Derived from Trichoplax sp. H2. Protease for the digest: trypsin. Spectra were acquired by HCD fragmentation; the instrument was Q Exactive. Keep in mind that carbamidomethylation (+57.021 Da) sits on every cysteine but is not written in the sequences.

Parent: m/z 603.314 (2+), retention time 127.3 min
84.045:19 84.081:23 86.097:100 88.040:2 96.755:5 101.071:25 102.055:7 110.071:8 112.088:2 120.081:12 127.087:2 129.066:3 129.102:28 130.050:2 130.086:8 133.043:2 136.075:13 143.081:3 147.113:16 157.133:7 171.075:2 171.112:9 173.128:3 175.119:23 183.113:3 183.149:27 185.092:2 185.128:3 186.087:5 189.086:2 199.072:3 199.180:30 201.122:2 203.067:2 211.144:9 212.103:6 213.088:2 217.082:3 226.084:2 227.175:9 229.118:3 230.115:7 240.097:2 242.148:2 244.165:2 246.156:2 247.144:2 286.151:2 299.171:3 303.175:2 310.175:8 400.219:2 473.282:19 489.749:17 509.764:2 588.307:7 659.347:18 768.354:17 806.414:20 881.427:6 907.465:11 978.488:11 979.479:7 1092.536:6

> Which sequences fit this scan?
- IGQTFADGLQR (confidence 90%)

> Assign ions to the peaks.
immonium Q-NH3 at 84.045, immonium L/I at 86.097, immonium D at 88.040, immonium Q at 101.071, immonium R-NH3 at 112.088, immonium F at 120.081, b2+ at 171.112, y1+ at 175.119, y2-NH3+ at 286.151, b3+ at 299.171, y2+ at 303.175, b4+ at 400.219, y4+ at 473.282, y5+ at 588.307, y6+ at 659.347, y7+ at 806.414, y8+ at 907.465, y10+ at 1092.536

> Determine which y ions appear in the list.
y1, y2, y4, y5, y6, y7, y8 and y10.

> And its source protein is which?
N-terminal acetyltransferase B complex subunit NAA25 homolog (TRIADDRAFT_51608, B3RK34, Trichoplax adhaerens), residues 847 to 857.

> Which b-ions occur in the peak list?
b2, b3 and b4.